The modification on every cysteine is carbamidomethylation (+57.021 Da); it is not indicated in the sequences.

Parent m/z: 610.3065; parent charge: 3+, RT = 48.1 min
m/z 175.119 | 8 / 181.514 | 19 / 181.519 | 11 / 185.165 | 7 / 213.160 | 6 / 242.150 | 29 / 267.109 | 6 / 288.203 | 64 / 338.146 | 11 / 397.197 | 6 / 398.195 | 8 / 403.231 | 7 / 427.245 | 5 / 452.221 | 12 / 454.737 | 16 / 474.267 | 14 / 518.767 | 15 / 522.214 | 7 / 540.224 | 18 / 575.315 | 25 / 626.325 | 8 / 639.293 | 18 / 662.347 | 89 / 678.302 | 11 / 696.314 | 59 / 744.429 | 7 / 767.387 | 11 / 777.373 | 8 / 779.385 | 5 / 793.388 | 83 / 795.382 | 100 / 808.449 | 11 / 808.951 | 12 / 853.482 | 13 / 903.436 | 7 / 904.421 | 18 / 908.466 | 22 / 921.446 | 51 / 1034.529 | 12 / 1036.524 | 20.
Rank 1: EHAMAVGVLQMSTADIR
Certainty: firm, 99%
Modified residues: none
Chemical formula: C76H129N23O25S2
Share of listed intensity explained: 89%
Bonds covered: 14 of 16
From protein: Uncharacterized protein (CHLRE_03g168605v5, A0A2K3DWX4)
Species: Chlamydomonas reinhardtii
Neutral mass: 1827.898 Da
Order not fixed by the main ion series: E1-H2, M4-A5
Ions assigned:
m/z 175.119 | 8 "y1" / 181.514 | 19 "unassigned" / 181.519 | 11 "unassigned" / 185.165 | 7 "internal-VL-CO" / 213.160 | 6 "internal-VL" / 242.150 | 29 "internal-LQ" / 267.109 | 6 "b2" / 288.203 | 64 "y2" / 338.146 | 11 "b3" / 397.197 | 6 "y7++" / 398.195 | 8 "b8++" / 403.231 | 7 "y3" / 427.245 | 5 "unassigned" / 452.221 | 12 "y8-H2O++" / 454.737 | 16 "b9++" / 474.267 | 14 "y4" / 518.767 | 15 "b10++" / 522.214 | 7 "b5-H2O" / 540.224 | 18 "b5" / 575.315 | 25 "y5" / 626.325 | 8 "unassigned" / 639.293 | 18 "b6" / 662.347 | 89 "y6" / 678.302 | 11 "b7-H2O" / 696.314 | 59 "b7" / 744.429 | 7 "unassigned" / 767.387 | 11 "a8" / 777.373 | 8 "b8-H2O" / 779.385 | 5 "unassigned" / 793.388 | 83 "y7" / 795.382 | 100 "b8" / 808.449 | 11 "unassigned" / 808.951 | 12 "unassigned" / 853.482 | 13 "unassigned" / 903.436 | 7 "y8-H2O" / 904.421 | 18 "y8-NH3" / 908.466 | 22 "b9" / 921.446 | 51 "y8" / 1034.529 | 12 "y9" / 1036.524 | 20 "b10".

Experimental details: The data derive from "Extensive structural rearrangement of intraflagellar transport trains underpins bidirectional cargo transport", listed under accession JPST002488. Source species: Chlamydomonas reinhardtii. Sample conditions: strain: CC-4422 (dhc1b-3, mt+); genotype: dhc1b-3 temperature-sensitive dynein-2 heavy chain mutant; material: cilia; treatment: 34 °C for 10 hours, in situ DSSO cross-linking; medium: Tris-acetate-phosphate (TAP); extract: DSSO cross-linked peptides, size exclusion chromatography fraction; fraction: SEC C4. Protease: trypsin. Tandem mass spectra were obtained on Orbitrap Eclipse.